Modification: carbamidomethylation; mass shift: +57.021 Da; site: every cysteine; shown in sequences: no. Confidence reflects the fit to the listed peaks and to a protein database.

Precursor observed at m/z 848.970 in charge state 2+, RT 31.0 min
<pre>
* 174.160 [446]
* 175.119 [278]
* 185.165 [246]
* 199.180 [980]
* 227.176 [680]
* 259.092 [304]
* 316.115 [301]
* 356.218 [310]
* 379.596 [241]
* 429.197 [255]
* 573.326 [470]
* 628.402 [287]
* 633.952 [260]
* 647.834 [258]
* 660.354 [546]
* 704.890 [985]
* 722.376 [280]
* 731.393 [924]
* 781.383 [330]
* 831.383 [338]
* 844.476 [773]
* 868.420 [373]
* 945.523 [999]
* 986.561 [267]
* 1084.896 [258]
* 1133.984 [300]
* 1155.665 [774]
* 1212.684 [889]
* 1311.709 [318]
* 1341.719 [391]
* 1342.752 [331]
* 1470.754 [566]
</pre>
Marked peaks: 199.18 = a2; 227.18 = b2; 259.09 = internal EE; 316.12 = internal EEG; 356.22 = b3; 429.20 = internal IEEG; 573.33 = y5; 660.35 = y6; 731.39 = y7; 844.48 = y8; 945.52 = y9; 1155.67 = y11; 1212.68 = y12; 1341.72 = y13; 1470.75 = y14
Shortlist:
1. IIEEGPITIASPETVK [near certain]
Modifications: none
Calculated mass: 1695.9295 Da
Bonds covered: 9 of 15
Neutral mass: 1695.925 Da

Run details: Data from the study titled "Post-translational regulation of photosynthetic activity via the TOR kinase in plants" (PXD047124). Derived from Nicotiana benthamiana. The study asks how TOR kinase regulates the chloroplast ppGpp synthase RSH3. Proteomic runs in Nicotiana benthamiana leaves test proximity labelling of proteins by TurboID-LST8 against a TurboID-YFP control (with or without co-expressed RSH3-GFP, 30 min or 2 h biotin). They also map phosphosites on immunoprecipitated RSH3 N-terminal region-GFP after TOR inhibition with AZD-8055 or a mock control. Sample conditions: material: leaf; treatment: biotin labelling; time: 30 min; extract: streptavidin enrichment of biotinylated proteins. Digestion protease: trypsin. Setup: Q Exactive, HCD.